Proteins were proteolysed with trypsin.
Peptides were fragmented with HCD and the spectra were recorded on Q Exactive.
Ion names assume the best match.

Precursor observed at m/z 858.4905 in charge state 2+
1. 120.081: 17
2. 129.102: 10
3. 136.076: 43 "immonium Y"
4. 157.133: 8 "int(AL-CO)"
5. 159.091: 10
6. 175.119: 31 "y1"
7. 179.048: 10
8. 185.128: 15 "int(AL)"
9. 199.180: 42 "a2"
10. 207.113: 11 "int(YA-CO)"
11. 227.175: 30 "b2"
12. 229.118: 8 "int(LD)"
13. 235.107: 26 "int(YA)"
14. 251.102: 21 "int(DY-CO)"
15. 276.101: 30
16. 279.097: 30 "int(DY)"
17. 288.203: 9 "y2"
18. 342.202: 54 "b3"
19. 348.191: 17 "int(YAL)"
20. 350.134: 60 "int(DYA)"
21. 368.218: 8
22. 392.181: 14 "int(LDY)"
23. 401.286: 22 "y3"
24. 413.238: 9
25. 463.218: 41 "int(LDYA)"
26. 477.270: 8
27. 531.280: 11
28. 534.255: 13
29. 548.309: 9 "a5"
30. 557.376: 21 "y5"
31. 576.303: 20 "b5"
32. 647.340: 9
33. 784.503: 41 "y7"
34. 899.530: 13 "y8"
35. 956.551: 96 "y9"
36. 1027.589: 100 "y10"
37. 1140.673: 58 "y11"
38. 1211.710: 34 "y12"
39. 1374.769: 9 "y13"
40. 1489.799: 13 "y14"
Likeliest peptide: LLDYALAGDNIGVLLR - 99%
Formula: C78H130N20O23; Calculated mass: 1714.9618 Da; Bond coverage: 12 of 15; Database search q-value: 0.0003; Measured neutral mass: 1714.966 Da